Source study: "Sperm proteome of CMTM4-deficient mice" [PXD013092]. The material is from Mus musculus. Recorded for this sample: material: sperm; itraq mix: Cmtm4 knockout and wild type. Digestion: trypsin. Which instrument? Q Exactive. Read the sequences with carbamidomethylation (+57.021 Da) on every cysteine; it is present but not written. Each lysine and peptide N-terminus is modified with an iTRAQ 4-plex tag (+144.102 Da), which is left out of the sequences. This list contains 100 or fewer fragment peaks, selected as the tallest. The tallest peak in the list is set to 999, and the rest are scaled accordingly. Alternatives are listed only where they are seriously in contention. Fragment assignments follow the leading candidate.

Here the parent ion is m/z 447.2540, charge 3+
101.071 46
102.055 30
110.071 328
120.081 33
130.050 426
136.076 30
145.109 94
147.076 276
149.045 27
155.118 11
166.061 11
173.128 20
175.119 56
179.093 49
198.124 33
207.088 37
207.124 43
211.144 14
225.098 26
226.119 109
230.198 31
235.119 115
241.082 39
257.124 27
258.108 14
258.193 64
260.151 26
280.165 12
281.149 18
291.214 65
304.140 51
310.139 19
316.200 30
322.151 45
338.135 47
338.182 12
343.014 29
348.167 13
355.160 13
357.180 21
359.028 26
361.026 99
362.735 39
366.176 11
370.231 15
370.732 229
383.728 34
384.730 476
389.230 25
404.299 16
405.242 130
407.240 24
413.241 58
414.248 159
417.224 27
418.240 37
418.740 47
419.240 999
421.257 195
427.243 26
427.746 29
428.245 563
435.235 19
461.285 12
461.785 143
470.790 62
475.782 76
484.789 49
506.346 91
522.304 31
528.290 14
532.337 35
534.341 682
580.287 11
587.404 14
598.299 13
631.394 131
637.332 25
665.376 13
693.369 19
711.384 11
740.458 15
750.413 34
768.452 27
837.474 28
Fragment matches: imm. Q 101.071, imm. H 110.071, y1-NH3 130.050, imm. Y 136.076, cleaved tag 145.109, y1 147.076, internal PQ-CO 198.124, internal HS-H2O 207.088, internal PH-CO 207.124, internal LP 211.144, internal HS 225.098, internal PQ 226.119, a1 230.198, internal PH 235.119, y2-H2O 257.124, y2-NH3 258.108, b1 258.193, internal PHS-H2O 304.140, internal PHS 322.151, internal HSL 338.182, y3-NH3 355.160, b5++ 384.730, b6-H2O++ 419.240, b2 421.257, b6++ 428.245, internal LPHS 435.235, b7-H2O++ 475.782, b7++ 484.789, a3 506.346, b3 534.341, b4 631.394, a5 740.458, b5 768.452, b6-H2O 837.474
Possible identities:
1) IYLPHSLPQQ (confidence 99%)
Modifications: only the fixed ones
Chemical formula: C60[13C]3H98N15[15N]O16
Calculated monoisotopic mass: 1338.7418 Da
Precursor mass error: -1.2 ppm
Explained intensity: 72%
Bonds covered: 8 of 9
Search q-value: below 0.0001
Precursor neutral mass: 1338.740 Da